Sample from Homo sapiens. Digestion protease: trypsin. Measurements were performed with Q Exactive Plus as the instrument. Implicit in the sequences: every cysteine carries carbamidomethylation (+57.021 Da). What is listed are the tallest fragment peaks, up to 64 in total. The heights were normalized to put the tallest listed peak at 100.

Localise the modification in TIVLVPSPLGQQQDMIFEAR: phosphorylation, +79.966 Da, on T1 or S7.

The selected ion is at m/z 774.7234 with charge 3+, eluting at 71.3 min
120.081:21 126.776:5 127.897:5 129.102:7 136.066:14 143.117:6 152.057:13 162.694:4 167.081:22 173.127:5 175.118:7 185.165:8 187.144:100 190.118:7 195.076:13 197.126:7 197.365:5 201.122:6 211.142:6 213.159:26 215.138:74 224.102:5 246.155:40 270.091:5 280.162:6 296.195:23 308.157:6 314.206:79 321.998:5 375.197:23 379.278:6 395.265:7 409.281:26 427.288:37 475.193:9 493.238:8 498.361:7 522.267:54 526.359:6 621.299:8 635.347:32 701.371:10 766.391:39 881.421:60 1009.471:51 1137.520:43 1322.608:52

It is on S7, making the peptide TIVLVPS[+79.9663]PLGQQQDMIFEAR. b2 at 215.138, b3 at 314.206 and b4 at 427.288 can be matched with the modification on S7, but not with it on T1.

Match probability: 99%
Labelled peaks: 187.144 (a2), 314.206 (b3), 215.138 (b2), 881.421 (y7), 522.267 (y4), 1322.608 (y11), 1009.471 (y8), 1137.520 (y9), 246.155 (y2), 766.391 (y6), 427.288 (b4), 635.347 (y5), 213.159 (int IV), 409.281 (b4-H2O), 375.197 (y3), 296.195 (b3-H2O), 120.081 (imm(F)), 475.193 (int PS[+79.9663]PL), 185.165 (int IV-CO), 175.118 (y1), 197.126 (b2-H2O), 498.361 (a5), 211.142 (int PL), 526.359 (b5)